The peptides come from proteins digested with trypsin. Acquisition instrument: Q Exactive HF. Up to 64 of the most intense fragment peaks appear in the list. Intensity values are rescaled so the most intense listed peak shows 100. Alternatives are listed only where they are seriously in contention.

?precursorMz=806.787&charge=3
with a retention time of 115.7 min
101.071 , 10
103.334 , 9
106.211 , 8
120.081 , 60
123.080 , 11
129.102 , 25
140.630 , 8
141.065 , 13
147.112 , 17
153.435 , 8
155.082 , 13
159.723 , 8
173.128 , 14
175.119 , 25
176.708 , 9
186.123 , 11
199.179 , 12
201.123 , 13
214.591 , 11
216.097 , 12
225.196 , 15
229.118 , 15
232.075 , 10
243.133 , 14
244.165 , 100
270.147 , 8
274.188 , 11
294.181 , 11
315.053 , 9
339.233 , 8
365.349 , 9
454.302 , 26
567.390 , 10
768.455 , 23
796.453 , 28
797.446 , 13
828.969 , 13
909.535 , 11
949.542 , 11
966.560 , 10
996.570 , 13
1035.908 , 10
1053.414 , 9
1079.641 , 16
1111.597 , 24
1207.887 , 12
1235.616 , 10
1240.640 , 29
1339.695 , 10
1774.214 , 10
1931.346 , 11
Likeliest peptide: GKPTASLLPTIVEDSLNDLPIPK
Chance of being right: 99%
Elemental formula: C109H184N26O35 | Calculated mass: 2417.3417 Da | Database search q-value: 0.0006 | Peptide ends: one end was not made by the enzyme | Residues the ladder does not order: G1-K2, P3-L8, P9-T10, N17-D18, P20-I21
Fragment annotation: 147.112 [y1], 244.165 [y2], 454.302 [y4], 567.390 [y5], 796.453 [y7], 909.535 [y8], 996.570 [y9], 1111.597 [y10], 1240.640 [y11], 1339.695 [y12], 186.123 [b2], 768.455 [b8], 966.560 [b10], 1079.641 [b11], 129.102 [y1-H2O], 949.542 [b10-NH3], 173.128 [int(SL-CO)], 201.123 [int(SL)], 229.118 [int(VE)], 270.147 [int(PTA)]